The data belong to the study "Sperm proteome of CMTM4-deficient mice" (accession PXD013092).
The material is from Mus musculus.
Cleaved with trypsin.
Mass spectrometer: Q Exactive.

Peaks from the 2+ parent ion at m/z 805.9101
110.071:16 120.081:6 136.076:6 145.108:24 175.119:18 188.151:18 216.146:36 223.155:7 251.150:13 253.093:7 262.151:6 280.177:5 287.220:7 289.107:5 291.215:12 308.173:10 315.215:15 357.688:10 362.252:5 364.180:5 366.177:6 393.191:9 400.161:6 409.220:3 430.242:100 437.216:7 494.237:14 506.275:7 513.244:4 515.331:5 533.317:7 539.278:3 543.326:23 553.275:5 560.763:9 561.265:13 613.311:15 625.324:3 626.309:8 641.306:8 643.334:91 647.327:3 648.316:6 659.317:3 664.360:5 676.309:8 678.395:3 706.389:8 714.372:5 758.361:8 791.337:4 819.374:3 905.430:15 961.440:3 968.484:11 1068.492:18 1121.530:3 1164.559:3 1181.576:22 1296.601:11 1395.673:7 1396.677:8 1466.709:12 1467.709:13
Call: (itraq4)-AVDLYFDHLMSR
Confidence: 0.99
Elemental formula: C70[13C]3H111N18[15N]O20S | Intensity explained: 74% | Cleavages seen: 11 of 11 | Protein: Beta-galactosidase (Glb1l2, A0A0R4J0L1) | Residues: 186-197 | Species: Mus musculus | Observed mass: 1609.806 Da
Fragment matches: 175.119 y(1); 262.151 y(2); 393.191 y(3); 506.275 y(4); 643.334 y(5); 758.361 y(6); 905.430 y(7); 1068.492 y(8); 1181.576 y(9); 1296.601 y(10); 1395.673 y(11); 216.146 b(1); 315.215 b(2); 430.242 b(3); 543.326 b(4); 706.389 b(5); 968.484 b(7); 553.275 b(8)^2; 625.324 y(5)-H2O; 626.309 y(5)-NH3; 1164.559 y(9)-NH3; 188.151 a(1); 287.220 a(2); 515.331 a(4); 678.395 a(5); 223.155 internal HL-CO; 251.150 internal HL; 253.093 internal DH; 366.177 internal DHL; 400.161 internal FDH; 513.244 internal FDHL; 110.071 imm(H); 120.081 imm(F); 136.076 imm(Y); 145.108 whole tag; 1396.677 y(11) iso1